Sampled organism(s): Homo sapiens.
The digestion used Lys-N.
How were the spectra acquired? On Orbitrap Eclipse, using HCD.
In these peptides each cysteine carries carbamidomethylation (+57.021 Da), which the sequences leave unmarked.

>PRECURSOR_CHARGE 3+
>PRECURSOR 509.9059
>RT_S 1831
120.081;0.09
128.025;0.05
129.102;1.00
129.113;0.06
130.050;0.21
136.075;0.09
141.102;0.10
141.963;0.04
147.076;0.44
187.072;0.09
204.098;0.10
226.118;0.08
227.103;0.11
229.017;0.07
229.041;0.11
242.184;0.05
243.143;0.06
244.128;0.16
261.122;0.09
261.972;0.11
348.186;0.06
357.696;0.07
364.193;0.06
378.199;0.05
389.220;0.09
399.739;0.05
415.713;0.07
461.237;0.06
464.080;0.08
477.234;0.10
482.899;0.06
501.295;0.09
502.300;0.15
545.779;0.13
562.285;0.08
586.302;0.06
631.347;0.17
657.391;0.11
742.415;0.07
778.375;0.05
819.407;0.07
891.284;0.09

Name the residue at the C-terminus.
The residue is serine (S).

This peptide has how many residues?
Length: 13 residues.

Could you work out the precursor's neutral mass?
With 1.00728 as the proton mass, (m/z − 1.00728) × 3 = 1526.696 Da.

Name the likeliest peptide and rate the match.
KLM[Oxidation]IEM[Oxidation]DGTENKS
Confidence: 99%

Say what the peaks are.
242.184 b2, 243.143 b4-NH3++, 348.186 y3, 389.220 b3, 477.234 y4, 502.300 b4, 631.347 b5, 778.375 b6

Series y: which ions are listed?
y3 and y4.

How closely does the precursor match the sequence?
Calculation gives m/z 509.9058, hence an error of +0.1 ppm.

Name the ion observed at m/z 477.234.
m/z 477.234: y4, the last 4 residues (ENKS), charge 1+.

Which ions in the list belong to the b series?
b2, b3, b4, b5 and b6.